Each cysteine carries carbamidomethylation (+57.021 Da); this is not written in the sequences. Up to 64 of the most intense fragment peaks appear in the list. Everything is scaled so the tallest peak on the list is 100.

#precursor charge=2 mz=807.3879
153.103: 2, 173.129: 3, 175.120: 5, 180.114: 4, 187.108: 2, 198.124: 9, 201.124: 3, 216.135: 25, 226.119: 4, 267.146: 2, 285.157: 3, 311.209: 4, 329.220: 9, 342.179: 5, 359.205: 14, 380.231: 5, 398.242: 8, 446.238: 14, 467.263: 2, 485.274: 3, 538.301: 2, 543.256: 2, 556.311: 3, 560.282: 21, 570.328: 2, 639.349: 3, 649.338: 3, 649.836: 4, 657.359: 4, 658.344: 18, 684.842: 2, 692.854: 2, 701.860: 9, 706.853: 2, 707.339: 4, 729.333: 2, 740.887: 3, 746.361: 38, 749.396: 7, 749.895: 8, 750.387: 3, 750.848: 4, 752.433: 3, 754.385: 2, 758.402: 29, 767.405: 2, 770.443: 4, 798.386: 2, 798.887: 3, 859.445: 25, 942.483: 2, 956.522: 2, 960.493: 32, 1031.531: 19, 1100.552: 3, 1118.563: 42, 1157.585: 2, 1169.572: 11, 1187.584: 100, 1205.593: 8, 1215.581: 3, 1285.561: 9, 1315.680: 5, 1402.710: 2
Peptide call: LSKS[Phospho]SATLWNSPSR
ID confidence: favoured
Other possibilities: LSKSS[Phospho]ATLWNSPSR [outside chance]
Measured neutral mass: 1612.761 Da
Explained peaks (best match): 173.13 = a2 | 175.12 = y1 | 198.12 = internal SK-H2O | 201.12 = b2 | 216.14 = internal SK | 311.21 = b3-H2O | 329.22 = b3 | 342.18 = y3-NH3 | 359.21 = y3 | 398.24 = b4-H3PO4 | 446.24 = y4 | 485.27 = b5-H3PO4 | 543.26 = y5-NH3 | 556.31 = b6-H3PO4 | 560.28 = y5 | 657.36 = b7-H3PO4 | 658.34 = y12-H3PO4^2 | 701.86 = y13-H3PO4^2 | 707.34 = y12^2 | 729.33 = y6-NH3 | 746.36 = y6 | 750.85 = y13^2 | 758.40 = precursor-H3PO4^2 | 770.44 = b8-H3PO4 | 798.39 = precursor-H2O^2 | 798.89 = precursor-H2O^2 13C | 859.45 = y7 | 942.48 = y8-H2O | 956.52 = b9-H3PO4 | 960.49 = y8 | 1031.53 = y9 | 1100.55 = y10-H2O | 1118.56 = y10 | 1187.58 = y11-H3PO4 | 1285.56 = y11 | 1315.68 = y12-H3PO4 | 1402.71 = y13-H3PO4

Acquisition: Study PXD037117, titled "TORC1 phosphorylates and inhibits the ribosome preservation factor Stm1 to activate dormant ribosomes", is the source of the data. Organisms in this study: Saccharomyces cerevisiae and Homo sapiens. Instrument for these spectra: Orbitrap Fusion Lumos.